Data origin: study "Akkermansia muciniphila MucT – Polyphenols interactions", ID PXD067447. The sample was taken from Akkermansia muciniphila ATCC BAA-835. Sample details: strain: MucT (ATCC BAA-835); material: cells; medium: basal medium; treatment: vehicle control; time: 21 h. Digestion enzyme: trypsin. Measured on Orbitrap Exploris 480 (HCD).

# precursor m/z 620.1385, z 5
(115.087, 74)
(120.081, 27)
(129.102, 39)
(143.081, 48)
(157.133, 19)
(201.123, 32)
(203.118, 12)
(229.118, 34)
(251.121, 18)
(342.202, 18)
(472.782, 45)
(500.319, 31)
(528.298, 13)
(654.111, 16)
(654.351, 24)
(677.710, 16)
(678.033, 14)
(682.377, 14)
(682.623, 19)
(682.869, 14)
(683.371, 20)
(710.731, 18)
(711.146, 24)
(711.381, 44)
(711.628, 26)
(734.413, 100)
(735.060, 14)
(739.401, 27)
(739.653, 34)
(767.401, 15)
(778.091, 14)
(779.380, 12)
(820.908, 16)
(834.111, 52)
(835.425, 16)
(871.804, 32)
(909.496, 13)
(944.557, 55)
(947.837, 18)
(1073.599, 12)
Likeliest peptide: AALDLLSLHDERGMPYLKEPLSFPQKK
Est. probability: 90%
Alternatives: none close
Chemical formula: C141H226N36O40S
Precursor error: +2.7 ppm
Bonds covered: 11 of 26
Protein: Sel1 domain protein repeat-containing protein (Amuc_2163, B2UPU2)
Residues: 344-370
Species: Akkermansia muciniphila
Interpreted peaks:
115.09: a2
120.08: imm. F
129.10: y1-H2O
143.08: b2
201.12: LS internal
229.12: LD internal
342.20: LDL internal
472.78: y8(2+)
500.32: y4
528.30: y9-H2O(2+)
683.37: y17(3+)
734.41: y6
767.40: y19(3+)
834.11: y21(3+)
871.80: y22(3+)
909.50: y23(3+)
944.56: y8
947.84: y24(3+)
1073.60: y9